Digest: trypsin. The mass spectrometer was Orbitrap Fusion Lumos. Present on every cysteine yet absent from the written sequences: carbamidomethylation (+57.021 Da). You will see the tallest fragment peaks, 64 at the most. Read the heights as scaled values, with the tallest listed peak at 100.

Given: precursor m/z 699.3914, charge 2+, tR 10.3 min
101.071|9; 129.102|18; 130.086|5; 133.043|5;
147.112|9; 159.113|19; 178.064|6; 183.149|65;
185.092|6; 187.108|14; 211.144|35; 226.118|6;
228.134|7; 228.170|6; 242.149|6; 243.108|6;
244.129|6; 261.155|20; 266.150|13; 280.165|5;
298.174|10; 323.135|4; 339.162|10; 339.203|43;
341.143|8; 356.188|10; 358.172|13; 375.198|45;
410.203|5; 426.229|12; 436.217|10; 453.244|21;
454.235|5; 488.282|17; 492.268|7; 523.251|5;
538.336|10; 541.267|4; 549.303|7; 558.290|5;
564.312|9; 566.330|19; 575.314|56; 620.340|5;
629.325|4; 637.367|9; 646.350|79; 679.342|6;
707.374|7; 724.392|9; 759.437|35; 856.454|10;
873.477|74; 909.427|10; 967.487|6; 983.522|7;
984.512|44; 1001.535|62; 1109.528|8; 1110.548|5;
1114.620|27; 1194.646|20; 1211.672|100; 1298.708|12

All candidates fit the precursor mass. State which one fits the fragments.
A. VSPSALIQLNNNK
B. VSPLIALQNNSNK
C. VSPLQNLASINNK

Option C: VSPLQNLASINNK. Matching the b and y ions to the spectrum gives 7 for A, 7 for B and 13 for C.

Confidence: 99%
Ions assigned: 101.071 imm Q; 129.102 y1-H2O; 130.086 y1-NH3; 147.112 y1; 159.113 a2; 183.149 PL-CO internal; 185.092 SP internal; 187.108 b2; 211.144 PL internal; 228.134 NL internal; 242.149 LQ internal; 243.108 QN internal; 244.129 y2-NH3; 261.155 y2; 266.150 b3-H2O; 280.165 SPL-H2O internal; 298.174 SPL internal; 339.203 PLQ internal; 358.172 y3-NH3; 375.198 y3; 453.244 PLQN internal; 488.282 y4; 492.268 y9-H2O²⁺; 549.303 y10-NH3²⁺; 558.290 y5-NH3; 566.330 PLQNL internal; 575.314 y5; 629.325 y6-NH3; 637.367 PLQNLA internal; 646.350 y6; 759.437 y7; 856.454 y8-NH3; 873.477 y8; 983.522 y9-H2O; 984.512 y9-NH3; 1001.535 y9; 1114.620 y10; 1194.646 y11-NH3; 1211.672 y11; 1298.708 y12